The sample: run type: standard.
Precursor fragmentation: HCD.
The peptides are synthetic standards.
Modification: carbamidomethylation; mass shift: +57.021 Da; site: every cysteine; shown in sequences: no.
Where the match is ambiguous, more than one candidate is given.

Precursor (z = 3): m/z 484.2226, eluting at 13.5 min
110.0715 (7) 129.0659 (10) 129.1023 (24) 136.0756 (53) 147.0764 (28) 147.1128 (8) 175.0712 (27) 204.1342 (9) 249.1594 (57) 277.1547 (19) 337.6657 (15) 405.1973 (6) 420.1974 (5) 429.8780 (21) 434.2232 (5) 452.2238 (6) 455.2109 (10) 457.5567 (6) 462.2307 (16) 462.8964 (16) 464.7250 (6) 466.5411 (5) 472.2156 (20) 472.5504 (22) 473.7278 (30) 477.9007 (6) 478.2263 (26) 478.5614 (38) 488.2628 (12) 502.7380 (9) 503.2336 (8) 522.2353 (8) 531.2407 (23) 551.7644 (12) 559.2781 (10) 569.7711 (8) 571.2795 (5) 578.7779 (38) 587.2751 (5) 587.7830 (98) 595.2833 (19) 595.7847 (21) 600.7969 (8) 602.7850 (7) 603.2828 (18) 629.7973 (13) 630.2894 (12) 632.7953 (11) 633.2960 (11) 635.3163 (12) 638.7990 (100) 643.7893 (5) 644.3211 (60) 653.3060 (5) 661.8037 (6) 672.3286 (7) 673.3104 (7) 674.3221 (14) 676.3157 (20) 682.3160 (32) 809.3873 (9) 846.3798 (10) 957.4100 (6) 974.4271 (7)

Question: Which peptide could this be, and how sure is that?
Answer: {"SSSSKQGDADFHGK": 0.99}

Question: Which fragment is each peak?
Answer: 110.0715 imm. H, 129.1023 y1-18, 147.0764 a2, 147.1128 y1, 175.0712 b2, 204.1342 y2, 337.6657 y6(2+), 455.2109 y13(3+), 488.2628 y4, 551.7644 y10(2+), 587.2751 b6-18, 595.2833 y11(2+), 595.7847 y11(2+) 13C, 603.2828 y5, 629.7973 y12-18(2+), 630.2894 y12-17(2+), 638.7990 y12(2+), 673.3104 y13-18(2+), 674.3221 y6, 682.3160 y13(2+), 846.3798 y8, 957.4100 y9-17, 974.4271 y9